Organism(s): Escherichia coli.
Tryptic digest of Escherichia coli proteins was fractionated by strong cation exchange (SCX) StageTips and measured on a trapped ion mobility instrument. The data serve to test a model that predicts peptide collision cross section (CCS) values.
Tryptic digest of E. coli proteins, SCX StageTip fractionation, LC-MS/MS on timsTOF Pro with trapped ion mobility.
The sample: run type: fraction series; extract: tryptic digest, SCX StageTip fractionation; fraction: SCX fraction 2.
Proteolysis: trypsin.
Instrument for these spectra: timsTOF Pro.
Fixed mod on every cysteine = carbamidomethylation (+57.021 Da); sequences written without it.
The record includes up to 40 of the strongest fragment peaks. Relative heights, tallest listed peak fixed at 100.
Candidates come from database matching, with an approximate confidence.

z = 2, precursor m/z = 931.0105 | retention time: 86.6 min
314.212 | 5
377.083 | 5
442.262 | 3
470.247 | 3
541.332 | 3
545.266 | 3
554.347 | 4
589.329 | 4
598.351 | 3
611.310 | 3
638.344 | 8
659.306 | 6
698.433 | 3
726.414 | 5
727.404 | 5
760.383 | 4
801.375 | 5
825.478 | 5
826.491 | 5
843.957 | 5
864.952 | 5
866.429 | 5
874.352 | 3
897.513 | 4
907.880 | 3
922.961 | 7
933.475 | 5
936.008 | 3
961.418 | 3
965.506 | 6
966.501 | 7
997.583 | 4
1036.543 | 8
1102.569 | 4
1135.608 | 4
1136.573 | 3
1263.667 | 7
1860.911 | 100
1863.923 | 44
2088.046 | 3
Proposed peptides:
#1 GVLTNLGAVAVDTGIFTGR (0.90)
Precursor error: -2.2 ppm | Share of listed intensity explained: 20% | Bond coverage: 5 of 18 | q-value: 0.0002 | Protein match: Phosphoenolpyruvate carboxykinase (ATP) (pckA, Q8X733) | Neutral mass: 1860.006 Da
Marked peaks:
* 866.429 = y8
* 965.506 = y9
* 1036.543 = y10
* 1135.608 = y11
* 1263.667 = y13
* 598.351 = b6
* 726.414 = b8
* 825.478 = b9
* 843.957 = y17-18(2+)
* 638.344 = b7-17
* 966.501 = y9 M+1